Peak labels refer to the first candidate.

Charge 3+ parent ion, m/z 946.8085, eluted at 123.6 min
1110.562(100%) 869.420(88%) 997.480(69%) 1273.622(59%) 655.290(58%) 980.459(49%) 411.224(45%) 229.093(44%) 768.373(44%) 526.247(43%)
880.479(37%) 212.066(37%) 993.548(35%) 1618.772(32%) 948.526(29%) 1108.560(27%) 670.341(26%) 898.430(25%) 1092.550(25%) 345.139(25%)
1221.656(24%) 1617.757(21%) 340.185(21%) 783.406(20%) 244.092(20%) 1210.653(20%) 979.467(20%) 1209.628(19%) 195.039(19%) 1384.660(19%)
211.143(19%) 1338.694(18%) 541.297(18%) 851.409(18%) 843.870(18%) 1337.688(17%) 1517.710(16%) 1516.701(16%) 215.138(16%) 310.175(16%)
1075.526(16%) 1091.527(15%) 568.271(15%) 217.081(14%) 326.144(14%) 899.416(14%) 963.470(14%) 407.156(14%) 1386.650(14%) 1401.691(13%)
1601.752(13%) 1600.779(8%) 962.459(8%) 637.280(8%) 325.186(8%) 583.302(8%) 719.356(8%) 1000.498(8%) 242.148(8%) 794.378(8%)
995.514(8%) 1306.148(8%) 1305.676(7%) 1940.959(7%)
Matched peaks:
mz,ion
1110.562,y9
869.420,y7
997.480,y8
1273.622,y10
655.290,y5
980.459,y8-NH3
411.224,y3
229.093,b2
768.373,y6
526.247,y4
212.066,b2-NH3
1618.772,y13 M+1
1108.560,b10
670.341,PIEKDS internal
898.430,b8
1092.550,b19^2+
345.139,TDQ internal
1221.656,b11
1617.757,y13
340.185,PIE internal
244.092,DQ internal
979.467,y8-H2O
1384.660,y11-NH3
211.143,PI internal
851.409,y7-H2O
1517.710,y12 M+1
1516.701,y12
215.138,LT internal
310.175,y2
1091.527,b10-NH3
568.271,b5
217.081,TD internal
326.144,b3
407.156,DQY internal
1401.691,y11
637.280,y5-H2O
325.186,NPI internal
583.302,PIEKD internal
719.356,b13^2+
242.148,LQ internal
794.378,b7-NH3
1305.676,y22^2+
1940.959,y16
Likeliest peptide: NNPIEKDSPLLTDQYLQTIEDTYK
ID confidence: 99%
Alternatives: n/a
Elemental formula: C125H196N30O45 | Monoisotopic mass: 2837.3971 Da | Precursor mass error: +2.3 ppm | Intensity explained: 76% | Backbone bonds with an ion: 17 of 23 | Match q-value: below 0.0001 | Species: Mytilus edulis | Neutral mass: 2837.404 Da

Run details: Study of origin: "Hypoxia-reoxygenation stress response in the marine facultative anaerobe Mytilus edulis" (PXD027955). Derived from Mytilus edulis. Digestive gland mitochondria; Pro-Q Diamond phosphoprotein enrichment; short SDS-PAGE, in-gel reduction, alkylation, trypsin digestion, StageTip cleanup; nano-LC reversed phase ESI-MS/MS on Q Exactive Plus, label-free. Conditions of this sample: material: digestive gland mitochondria; extract: phosphoprotein enrichment; treatment: hypoxia-reoxygenation (10 min anoxia, 15 min reoxygenation). The protein sample was treated with trypsin for digestion.